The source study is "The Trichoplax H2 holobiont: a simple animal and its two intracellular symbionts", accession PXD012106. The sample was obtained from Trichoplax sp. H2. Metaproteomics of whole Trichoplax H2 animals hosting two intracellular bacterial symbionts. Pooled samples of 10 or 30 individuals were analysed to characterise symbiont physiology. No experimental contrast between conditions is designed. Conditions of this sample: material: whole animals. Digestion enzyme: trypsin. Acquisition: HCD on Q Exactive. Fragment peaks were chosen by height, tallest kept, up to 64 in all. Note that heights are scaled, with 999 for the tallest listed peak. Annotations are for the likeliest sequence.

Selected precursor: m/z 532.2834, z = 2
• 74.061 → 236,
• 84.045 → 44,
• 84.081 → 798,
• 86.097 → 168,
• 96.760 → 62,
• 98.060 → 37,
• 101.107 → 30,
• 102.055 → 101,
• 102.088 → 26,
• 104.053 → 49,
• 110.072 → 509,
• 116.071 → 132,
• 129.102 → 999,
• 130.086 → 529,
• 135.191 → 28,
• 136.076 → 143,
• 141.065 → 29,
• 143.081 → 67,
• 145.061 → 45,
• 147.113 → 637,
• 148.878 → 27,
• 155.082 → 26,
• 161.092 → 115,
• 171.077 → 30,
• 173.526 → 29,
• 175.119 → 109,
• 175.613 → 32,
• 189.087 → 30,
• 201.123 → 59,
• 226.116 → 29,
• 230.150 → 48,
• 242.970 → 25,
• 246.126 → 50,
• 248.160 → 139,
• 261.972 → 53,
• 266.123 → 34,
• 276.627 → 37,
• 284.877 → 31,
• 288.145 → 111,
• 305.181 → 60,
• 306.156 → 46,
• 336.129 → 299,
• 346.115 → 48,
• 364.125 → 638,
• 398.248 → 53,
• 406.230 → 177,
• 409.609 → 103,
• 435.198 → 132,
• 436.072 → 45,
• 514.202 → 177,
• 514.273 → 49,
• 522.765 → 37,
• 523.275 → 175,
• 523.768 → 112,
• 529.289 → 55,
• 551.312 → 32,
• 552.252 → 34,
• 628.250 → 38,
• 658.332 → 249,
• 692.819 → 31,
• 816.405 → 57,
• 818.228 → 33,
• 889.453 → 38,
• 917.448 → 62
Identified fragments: 74.061 Imm-T, 84.045 Imm-E-H2O, 84.081 Imm-K-NH3, 86.097 Imm-L/I, 101.107 Imm-K, 102.055 Imm-E, 104.053 Imm-M, 129.102 y1-H2O, 130.086 y1-NH3, 147.113 y1, 230.150 y2-H2O, 248.160 y2, 305.181 y3, 398.248 b3, 406.230 y4, 523.275 p-H2O++, 523.768 p-NH3++, 529.289 b4, 658.332 b5, 816.405 b7, 889.453 y8-H2O, 917.448 b8
Proposed peptides: {"RIQMETGTK": "firm, 99%"}
PTMs: none | Precursor mass error: +2.9 ppm | Share of listed intensity explained: 57% | Protein: K Homology domain-containing protein (TRIADDRAFT_53440, B3RP85) | Protein positions: 315-323 | Observed mass: 1062.552 Da